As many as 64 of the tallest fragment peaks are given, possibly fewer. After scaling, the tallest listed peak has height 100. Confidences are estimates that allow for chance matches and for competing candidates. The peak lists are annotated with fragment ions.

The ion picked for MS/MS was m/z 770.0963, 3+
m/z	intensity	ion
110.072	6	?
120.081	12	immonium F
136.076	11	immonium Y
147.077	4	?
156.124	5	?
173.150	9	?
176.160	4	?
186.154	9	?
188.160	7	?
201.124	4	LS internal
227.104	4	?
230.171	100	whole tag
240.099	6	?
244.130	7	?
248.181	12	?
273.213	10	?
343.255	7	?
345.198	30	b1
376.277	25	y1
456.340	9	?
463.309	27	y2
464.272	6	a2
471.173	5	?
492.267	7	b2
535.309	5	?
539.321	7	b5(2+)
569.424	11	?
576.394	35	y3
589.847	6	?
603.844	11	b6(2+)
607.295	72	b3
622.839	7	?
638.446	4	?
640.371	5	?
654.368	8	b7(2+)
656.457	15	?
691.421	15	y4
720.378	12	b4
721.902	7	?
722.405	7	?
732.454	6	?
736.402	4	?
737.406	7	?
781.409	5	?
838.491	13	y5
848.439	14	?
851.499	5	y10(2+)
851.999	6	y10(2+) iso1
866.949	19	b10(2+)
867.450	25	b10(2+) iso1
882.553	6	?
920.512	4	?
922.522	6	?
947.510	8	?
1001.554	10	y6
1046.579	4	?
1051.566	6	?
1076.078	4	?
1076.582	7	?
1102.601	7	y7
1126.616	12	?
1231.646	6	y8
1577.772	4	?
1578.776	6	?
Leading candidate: [TMT6plex]-DFDIK[TMT6plex]ETYFN[Deamidated]LSK[TMT6plex] - almost certain
Formula: C99[13C]12H169N18[15N]3O31; Matched intensity: 63%; Stretches of unproven order: none

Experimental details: The sample under study is from Mus musculus.